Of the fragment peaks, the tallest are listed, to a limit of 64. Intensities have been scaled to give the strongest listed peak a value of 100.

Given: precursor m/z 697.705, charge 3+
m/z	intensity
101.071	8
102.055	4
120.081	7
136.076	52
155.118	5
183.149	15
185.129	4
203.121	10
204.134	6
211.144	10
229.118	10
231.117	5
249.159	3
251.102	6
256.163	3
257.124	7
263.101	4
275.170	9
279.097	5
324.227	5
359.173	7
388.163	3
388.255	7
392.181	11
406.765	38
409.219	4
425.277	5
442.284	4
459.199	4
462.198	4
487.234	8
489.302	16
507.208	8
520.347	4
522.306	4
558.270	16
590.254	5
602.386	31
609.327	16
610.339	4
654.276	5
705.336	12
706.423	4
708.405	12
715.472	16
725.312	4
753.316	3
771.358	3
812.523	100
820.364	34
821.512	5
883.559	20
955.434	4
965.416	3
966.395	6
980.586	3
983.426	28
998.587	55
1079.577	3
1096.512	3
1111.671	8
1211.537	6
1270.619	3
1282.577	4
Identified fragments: 409.219 y3 +AYR; 522.306 y4 +L; 708.405 y6 +VS; 1079.577 y9 +EEL; 185.129 b2 +LA; 256.163 b3 +A; 1270.619 b12; 101.071 Q immonium; 102.055 E immonium; 136.076 Y immonium
Ranked matches:
  LAALDTEGLQEELVSLAYR, probability 90%
Modifications: none | Molecular formula: C92H151N23O32 | Monoisotopic mass: 2090.0895 Da | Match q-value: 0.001 | Measured neutral mass: 2090.093 Da | Order taken from the database: L1-A2, L4-Q10, V14-S15, A17-R19
Looks chimeric with: VMQQAFDYLDAPILTIAGK (3+), giving 204.134 y2; 231.117 b2; 275.170 y3; 359.173 b3; 388.255 y4; 487.234 b4; 489.302 y5; 558.270 b5; 602.386 y6; 705.336 b6; 715.472 y7; 812.523 y8; 820.364 b7; 883.559 y9; 983.426 b8; 998.587 y10; 1096.512 b9; 1111.671 y11; 1211.537 b10; 1282.577 b11

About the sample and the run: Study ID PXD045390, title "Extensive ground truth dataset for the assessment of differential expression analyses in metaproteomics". Peptides were generated by digestion with trypsin. Fragment spectra were generated by HCD and measured on Orbitrap Exploris 480.